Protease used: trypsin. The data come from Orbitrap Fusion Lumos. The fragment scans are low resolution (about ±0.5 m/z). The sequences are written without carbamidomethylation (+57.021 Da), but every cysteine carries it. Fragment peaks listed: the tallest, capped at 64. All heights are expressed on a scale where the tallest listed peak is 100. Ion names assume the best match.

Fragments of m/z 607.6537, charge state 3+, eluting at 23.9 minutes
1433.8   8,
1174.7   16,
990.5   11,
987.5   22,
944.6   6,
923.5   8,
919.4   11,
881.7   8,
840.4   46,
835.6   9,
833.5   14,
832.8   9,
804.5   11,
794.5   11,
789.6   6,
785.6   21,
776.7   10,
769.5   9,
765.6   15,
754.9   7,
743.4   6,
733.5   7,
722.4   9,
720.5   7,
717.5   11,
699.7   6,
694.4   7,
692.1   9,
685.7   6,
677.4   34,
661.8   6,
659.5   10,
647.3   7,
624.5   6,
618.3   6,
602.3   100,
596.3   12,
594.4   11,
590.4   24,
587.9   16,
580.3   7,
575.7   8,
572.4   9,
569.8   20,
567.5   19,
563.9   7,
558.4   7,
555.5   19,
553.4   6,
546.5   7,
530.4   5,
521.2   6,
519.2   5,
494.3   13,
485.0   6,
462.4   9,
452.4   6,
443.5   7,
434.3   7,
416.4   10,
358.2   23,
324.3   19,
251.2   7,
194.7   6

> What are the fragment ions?
194.7: y3^2+; 324.3: y6^2+; 416.4: y8-18^2+; 530.4: b10^2+; 587.9: b11^2+; 594.4: b6; 647.3: y6; 661.8: y12-18^2+; 694.4: a7; 717.5: b14^2+; 722.4: b7; 754.9: y14^2+; 804.5: y15^2+; 832.8: y16^2+; 835.6: b8; 1174.7: b11; 1433.8: b14

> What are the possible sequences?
{"RGVPAIQLHSDSGDRGR": 0.99}

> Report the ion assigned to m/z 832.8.
The peak at m/z 832.8 is assigned to y16^2+, which represents the last 16 residues (GVPAIQLHSDSGDRGR), charge 2+.